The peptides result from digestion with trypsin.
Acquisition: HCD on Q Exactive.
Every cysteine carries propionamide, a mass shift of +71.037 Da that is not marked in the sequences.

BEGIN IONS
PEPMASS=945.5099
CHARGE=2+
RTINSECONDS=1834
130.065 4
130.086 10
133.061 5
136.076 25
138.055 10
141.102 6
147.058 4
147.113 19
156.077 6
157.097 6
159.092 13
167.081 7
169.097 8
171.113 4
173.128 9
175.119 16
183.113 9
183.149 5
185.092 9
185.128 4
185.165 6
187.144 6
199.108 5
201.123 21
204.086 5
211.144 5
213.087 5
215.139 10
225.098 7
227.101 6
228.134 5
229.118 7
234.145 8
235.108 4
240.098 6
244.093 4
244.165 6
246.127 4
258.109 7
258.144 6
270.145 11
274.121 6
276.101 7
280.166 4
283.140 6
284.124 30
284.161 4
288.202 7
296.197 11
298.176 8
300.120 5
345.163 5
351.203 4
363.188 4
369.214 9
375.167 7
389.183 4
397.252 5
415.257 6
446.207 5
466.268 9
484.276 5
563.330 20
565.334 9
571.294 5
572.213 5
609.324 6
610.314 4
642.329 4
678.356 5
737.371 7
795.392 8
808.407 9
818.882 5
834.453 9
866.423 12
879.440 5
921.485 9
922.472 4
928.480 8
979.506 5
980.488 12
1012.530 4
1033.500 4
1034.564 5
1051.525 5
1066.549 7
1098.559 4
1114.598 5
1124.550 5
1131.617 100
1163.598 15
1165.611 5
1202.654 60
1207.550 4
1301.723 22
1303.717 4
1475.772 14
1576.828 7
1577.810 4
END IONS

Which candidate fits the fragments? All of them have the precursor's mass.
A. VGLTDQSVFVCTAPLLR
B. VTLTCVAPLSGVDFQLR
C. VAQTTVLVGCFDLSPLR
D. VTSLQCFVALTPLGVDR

Answer: B

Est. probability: 99%
Fragment annotation: 173.128 is a2; 175.119 is y1; 183.113 is b2-H2O; 201.123 is b2; 258.144 is internal LSG; 280.166 is internal PLS-H2O; 288.202 is y2; 296.197 is b3-H2O; 298.176 is internal PLS; 369.214 is internal APLS; 375.167 is internal TCV; 389.183 is internal LTC; 415.257 is b4; 446.207 is internal TCVA; 563.330 is y4; 571.294 is b5-H2O; 678.356 is y5; 834.453 is y7; 921.485 is y8; 1034.564 is y9; 1114.598 is y10-NH3; 1131.617 is y10; 1202.654 is y11; 1301.723 is y12; 1475.772 is y13; 1576.828 is y14